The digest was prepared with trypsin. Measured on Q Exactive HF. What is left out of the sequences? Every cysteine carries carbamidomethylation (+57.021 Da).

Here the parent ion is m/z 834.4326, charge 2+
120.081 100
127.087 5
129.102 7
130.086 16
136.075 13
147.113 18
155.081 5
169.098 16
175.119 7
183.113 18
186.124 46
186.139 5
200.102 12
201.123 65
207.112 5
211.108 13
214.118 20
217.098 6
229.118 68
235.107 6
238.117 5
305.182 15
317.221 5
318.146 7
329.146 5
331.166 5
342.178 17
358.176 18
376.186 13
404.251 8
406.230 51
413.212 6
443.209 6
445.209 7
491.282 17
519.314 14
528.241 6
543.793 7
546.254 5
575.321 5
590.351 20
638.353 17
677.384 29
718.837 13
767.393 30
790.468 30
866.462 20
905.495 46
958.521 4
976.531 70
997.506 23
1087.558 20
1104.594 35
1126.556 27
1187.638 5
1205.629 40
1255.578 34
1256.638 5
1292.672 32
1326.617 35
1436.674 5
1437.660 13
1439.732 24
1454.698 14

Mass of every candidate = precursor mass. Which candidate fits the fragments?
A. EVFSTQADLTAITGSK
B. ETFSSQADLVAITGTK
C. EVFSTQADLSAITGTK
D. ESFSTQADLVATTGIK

Result: C, EVFSTQADLSAITGTK. Number of matched b and y ions: 11 for A, 5 for B, 15 for C and 4 for D.

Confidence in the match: 90%
Marked peaks: 147.113 = y1 | 305.182 = y3 | 406.230 = y4 | 519.314 = y5 | 590.351 = y6 | 677.384 = y7 | 790.468 = y8 | 905.495 = y9 | 976.531 = y10 | 1104.594 = y11 | 1205.629 = y12 | 1292.672 = y13 | 1439.732 = y14 | 229.118 = b2 | 376.186 = b3 | 129.102 = y1-H2O | 130.086 = y1-NH3 | 958.521 = y10-H2O | 1087.558 = y11-NH3 | 543.793 = y11-H2O 2+ | 1187.638 = y12-H2O | 211.108 = b2-H2O | 358.176 = b3-H2O | 445.209 = b4-H2O | 546.254 = b5-H2O | 201.123 = a2 | 200.102 = int QA | 207.112 = int FS-CO | 217.098 = int FS-H2O | 235.107 = int FS | 120.081 = imm(F)
Apparently also in the isolation window: NVQAEEMVEFSSGLK/2 at m/z 834.40, with 214.118 = b2 | 317.221 = y3 | 342.178 = b3 | 404.251 = y4 | 413.212 = b4 | 491.282 = y5 | 638.353 = y6 | 767.393 = y7 | 866.462 = y8 | 997.506 = y9 | 1326.617 = y12